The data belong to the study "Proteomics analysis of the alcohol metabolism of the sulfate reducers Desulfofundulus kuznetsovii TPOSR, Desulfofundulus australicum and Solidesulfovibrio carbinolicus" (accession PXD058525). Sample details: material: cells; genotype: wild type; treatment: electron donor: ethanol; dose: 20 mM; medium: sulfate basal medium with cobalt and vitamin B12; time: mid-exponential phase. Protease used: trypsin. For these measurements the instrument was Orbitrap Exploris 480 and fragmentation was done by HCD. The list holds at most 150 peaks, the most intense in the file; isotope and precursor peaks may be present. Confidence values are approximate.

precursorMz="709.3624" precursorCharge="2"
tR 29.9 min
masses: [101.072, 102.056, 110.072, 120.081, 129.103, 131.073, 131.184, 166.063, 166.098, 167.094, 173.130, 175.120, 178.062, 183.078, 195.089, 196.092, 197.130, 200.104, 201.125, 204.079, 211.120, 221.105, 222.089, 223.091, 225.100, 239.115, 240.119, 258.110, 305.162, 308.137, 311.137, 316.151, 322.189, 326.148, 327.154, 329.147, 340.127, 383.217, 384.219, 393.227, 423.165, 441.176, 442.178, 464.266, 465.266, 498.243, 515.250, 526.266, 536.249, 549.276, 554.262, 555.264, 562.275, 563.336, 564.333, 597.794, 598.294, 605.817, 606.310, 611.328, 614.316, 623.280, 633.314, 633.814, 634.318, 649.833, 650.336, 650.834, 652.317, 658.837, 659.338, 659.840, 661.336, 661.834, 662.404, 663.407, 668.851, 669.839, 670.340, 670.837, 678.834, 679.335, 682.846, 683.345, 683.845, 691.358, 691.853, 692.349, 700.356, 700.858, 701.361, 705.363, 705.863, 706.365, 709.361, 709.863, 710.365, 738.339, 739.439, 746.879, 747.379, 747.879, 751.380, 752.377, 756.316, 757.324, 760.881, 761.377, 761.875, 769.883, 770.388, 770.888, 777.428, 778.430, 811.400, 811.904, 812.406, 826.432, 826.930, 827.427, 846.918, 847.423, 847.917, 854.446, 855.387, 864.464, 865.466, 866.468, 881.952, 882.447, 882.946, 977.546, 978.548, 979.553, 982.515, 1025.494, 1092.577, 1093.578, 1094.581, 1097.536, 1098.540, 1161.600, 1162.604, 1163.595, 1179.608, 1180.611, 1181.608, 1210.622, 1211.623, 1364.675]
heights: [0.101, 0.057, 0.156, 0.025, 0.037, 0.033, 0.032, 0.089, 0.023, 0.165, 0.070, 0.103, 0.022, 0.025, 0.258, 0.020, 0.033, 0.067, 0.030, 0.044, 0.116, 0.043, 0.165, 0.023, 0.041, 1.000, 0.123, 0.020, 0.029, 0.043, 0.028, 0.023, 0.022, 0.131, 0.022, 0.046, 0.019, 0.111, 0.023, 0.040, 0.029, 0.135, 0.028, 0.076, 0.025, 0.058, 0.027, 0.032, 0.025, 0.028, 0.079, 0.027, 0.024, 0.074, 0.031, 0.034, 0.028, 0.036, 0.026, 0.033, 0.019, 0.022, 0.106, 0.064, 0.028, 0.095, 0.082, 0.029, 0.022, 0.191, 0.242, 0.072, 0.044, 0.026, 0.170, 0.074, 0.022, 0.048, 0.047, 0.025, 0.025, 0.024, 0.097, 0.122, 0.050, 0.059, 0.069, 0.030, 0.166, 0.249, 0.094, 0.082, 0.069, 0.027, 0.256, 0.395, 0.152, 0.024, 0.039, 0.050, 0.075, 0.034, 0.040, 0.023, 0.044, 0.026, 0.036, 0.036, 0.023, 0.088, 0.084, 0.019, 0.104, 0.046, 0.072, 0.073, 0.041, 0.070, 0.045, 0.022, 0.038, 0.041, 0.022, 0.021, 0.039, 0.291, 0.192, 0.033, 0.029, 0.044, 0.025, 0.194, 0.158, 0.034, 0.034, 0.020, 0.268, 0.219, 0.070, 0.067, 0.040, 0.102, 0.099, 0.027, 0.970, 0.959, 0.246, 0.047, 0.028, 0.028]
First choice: THSDLSDVVAAFR
Probability: 0.99
Precursor mass error: +7.4 ppm | Explained intensity: 68% | Bond coverage: 12 of 12 | Protein: Peptide chain release factor 1 (prfA, A0A4P6HP45)
Annotated peaks:
Imm-H: 110.072
Imm-F: 120.081
int(LS-CO): 173.130
y1: 175.120
int(LS): 201.125
a2: 211.120
b2-H2O: 221.105
int(HS): 225.100
b2: 239.115
b2 isotope: 240.119
y2-NH3: 305.162
b3-H2O: 308.137
int(SDL): 316.151
y2: 322.189
b3: 326.148
b3 isotope: 327.154
int(HSD): 340.127
y3: 393.227
b4-H2O: 423.165
b4: 441.176
b4 isotope: 442.178
y4: 464.266
y4 isotope: 465.266
a5: 526.266
b5-H2O: 536.249
b5: 554.262
b5 isotope: 555.264
y5: 563.336
b6-H2O: 623.280
y12-H2O++: 649.833
y12-H2O++ isotope: 650.336
y12-H2O++ 2nd isotope: 650.834
y12++: 658.837
y12++ isotope: 659.338
y12++ 2nd isotope: 659.840
y6: 662.404
y6 isotope: 663.407
p-H2O++: 700.356
p-H2O++ isotope: 700.858
p-H2O++ 2nd isotope: 701.361
p++: 709.361
p++ isotope: 709.863
p++ 2nd isotope: 710.365
b7: 756.316
b7 isotope: 757.324
y7: 777.428
y7 isotope: 778.430
b8: 855.387
y8: 864.464
y8 isotope: 865.466
y8 2nd isotope: 866.468
y9: 977.546
y9 isotope: 978.548
y9 2nd isotope: 979.553
b10: 1025.494
y10: 1092.577
y10 isotope: 1093.578
y10 2nd isotope: 1094.581
y11-H2O: 1161.600
y11-H2O isotope: 1162.604
y11: 1179.608
y11 isotope: 1180.611
y11 2nd isotope: 1181.608